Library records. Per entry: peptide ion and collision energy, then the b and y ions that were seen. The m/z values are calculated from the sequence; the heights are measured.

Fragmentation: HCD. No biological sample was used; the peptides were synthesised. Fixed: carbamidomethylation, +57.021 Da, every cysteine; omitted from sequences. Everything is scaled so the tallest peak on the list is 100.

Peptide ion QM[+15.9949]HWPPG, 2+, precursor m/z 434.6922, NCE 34
173.092; 100 "y2"
270.145; 66 "y3"
276.101; 3 "b2"
370.663; 4 "y6++"
413.160; 21 "b3"
599.240; 8 "b4"
740.318; 2 "y6"

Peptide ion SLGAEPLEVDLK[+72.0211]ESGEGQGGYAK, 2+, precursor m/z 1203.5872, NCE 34
147.113; 20 "y1"
201.123; 24 "b2"
218.150; 12 "y2"
258.145; 50 "b3"
329.182; 25 "b4"
381.213; 11 "y3"
438.235; 14 "y4"
458.225; 19 "b5"
495.256; 46 "y5"
555.277; 10 "b6"
680.336; 54 "y7"
797.404; 14 "b8"
809.379; 14 "y8"
866.400; 52 "y9"
953.432; 63 "y10"
974.979; 14 "y18++"
1082.475; 100 "y11"
1282.591; 58 "y12"
1395.675; 41 "y13"
1453.742; 17 "b13"
1510.702; 67 "y14"
1609.770; 41 "y15"
1738.813; 13 "y16"
1948.950; 37 "y18"

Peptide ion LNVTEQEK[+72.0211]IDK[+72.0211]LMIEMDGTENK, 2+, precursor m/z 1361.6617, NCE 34
147.113; 21 "y1"
228.134; 100 "b2"
261.156; 34 "y2"
548.267; 91 "y5"
663.294; 45 "y6"
794.335; 32 "y7"
923.378; 55 "y8"
1167.502; 68 "y10"

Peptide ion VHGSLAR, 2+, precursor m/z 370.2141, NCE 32
175.119; 13 "y1"
237.135; 40 "b2"
246.156; 1 "y2"
252.150; 1 "y5++"
283.158; 1 "b6++"
294.156; 3 "b3"
320.680; 100 "y6++"
359.240; 1 "y3"
446.272; 7 "y4"
494.272; 1 "b5"
503.294; 80 "y5"
565.309; 1 "b6"
640.353; 6 "y6"

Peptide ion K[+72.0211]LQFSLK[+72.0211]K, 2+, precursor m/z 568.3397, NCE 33
147.113; 33 "y1"
314.207; 49 "b2"
347.229; 59 "y2"
442.266; 35 "b3"
460.313; 22 "y3"
547.345; 44 "y4"
589.334; 5 "b4"
676.366; 8 "b5"
694.413; 60 "y5"
789.451; 3 "b6"
822.472; 100 "y6"
935.556; 49 "y7"

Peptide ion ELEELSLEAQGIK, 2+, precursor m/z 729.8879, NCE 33
147.113; 12 "y1"
243.134; 35 "b2"
260.197; 5 "y2"
317.218; 21 "y3"
372.177; 24 "b3"
445.277; 13 "y4"
501.219; 8 "b4"
516.314; 30 "y5"
645.357; 32 "y6"
701.335; 2 "b6"
758.441; 32 "y7"
845.473; 100 "y8"
958.557; 39 "y9"
1087.599; 27 "y10"
1216.642; 22 "y11"

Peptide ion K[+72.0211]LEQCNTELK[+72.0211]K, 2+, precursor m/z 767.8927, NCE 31
147.113; 72 "y1"
314.207; 100 "b2"
347.229; 70 "y2"
443.250; 52 "b3"
460.313; 56 "y3"
482.742; 2 "y7++"
571.309; 25 "b4"
589.356; 30 "y4"
667.835; 17 "y10++"
690.403; 24 "y5"
731.339; 3 "b5"
804.446; 26 "y6"

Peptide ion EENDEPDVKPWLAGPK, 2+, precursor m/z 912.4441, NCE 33
147.113; 76 "y1"
244.166; 10 "y2"
259.092; 16 "b2"
301.187; 11 "y3"
372.224; 9 "y4"
485.308; 5 "y5"
488.162; 7 "b4"
726.836; 36 "b12++"
762.354; 100 "b13++"
768.440; 37 "y7"
783.402; 5 "y14++"
847.923; 3 "y15++"
995.604; 7 "y9"
1207.683; 16 "y11"
1339.580; 6 "b11"
1452.664; 9 "b12"
1523.701; 23 "b13"

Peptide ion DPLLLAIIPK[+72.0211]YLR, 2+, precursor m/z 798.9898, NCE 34
175.119; 10 "y1"
213.087; 19 "b2"
288.203; 2 "y2"
326.171; 77 "b3"
439.255; 37 "b4"
451.266; 2 "y3"
552.339; 19 "b5"
623.376; 24 "b6"
651.382; 1 "y4"
736.460; 6 "b7"
748.435; 51 "y5"
849.544; 1 "b8"
861.519; 41 "y6"
974.603; 55 "y7"
1045.641; 100 "y8"
1158.724; 99 "y9"
1271.809; 28 "y10"
1384.893; 5 "y11"

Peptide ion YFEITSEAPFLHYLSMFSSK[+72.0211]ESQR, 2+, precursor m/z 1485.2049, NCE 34
175.119; 30 "y1"
311.139; 93 "b2"
390.210; 28 "y3"
440.182; 100 "b3"
519.252; 26 "y4"
553.266; 24 "b4"
654.313; 15 "b5"
806.400; 22 "y6"
893.432; 22 "y7"
1040.501; 35 "y8"
1171.541; 18 "y9"
1258.573; 76 "y10"
1371.657; 58 "y11"
1435.689; 22 "b12"
1534.721; 68 "y12"
1671.780; 57 "y13"

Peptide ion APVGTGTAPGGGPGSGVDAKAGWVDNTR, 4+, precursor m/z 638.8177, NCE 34
169.097; 26 "b2"
175.119; 5 "y1"
268.166; 8 "b3"
604.305; 1 "y5"
616.805; 1 "y11++"
709.679; 2 "y23+++"
762.368; 100 "y25+++"
790.384; 26 "y6"
795.391; 95 "y26+++"
827.742; 20 "y27+++"
872.424; 1 "y18++"
918.443; 1 "y8"
1035.504; 2 "y22++"

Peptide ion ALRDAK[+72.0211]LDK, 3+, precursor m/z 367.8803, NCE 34
147.113; 100 "y1"
185.128; 12 "b2"
262.140; 97 "y2"
341.230; 11 "b3"
375.224; 50 "y3"
456.257; 51 "b4"
459.256; 13 "y7++"
515.798; 21 "y8++"
527.294; 11 "b5"
575.340; 8 "y4"
727.410; 13 "b6"
761.404; 4 "y6"

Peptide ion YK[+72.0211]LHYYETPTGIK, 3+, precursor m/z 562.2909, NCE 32
147.113; 100 "y1"
159.113; 3 "y3++"
258.163; 13 "y5++"
260.197; 12 "y2"
307.668; 9 "b4++"
317.218; 3 "y3"
364.187; 16 "b2"
389.200; 9 "b5++"
418.266; 9 "y4"
454.740; 3 "y8++"
515.319; 56 "y5"
535.253; 4 "b7++"
585.777; 8 "b8++"
604.801; 6 "y10++"
614.330; 46 "b4"
616.366; 28 "y6"
661.343; 17 "y11++"
745.409; 22 "y7"
761.401; 10 "y12++"
908.472; 24 "y8"
940.456; 2 "b6"
1069.499; 3 "b7"
1071.536; 5 "y9"
1170.547; 7 "b8"

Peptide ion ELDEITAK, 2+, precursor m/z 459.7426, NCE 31
147.113; 60 "y1"
218.150; 43 "y2"
243.134; 10 "b2"
319.198; 77 "y3"
338.679; 6 "y6++"
358.161; 7 "b3"
395.221; 4 "y7++"
432.282; 47 "y4"
487.203; 2 "b4"
561.324; 31 "y5"
676.351; 100 "y6"
701.335; 1 "b6"
789.435; 7 "y7"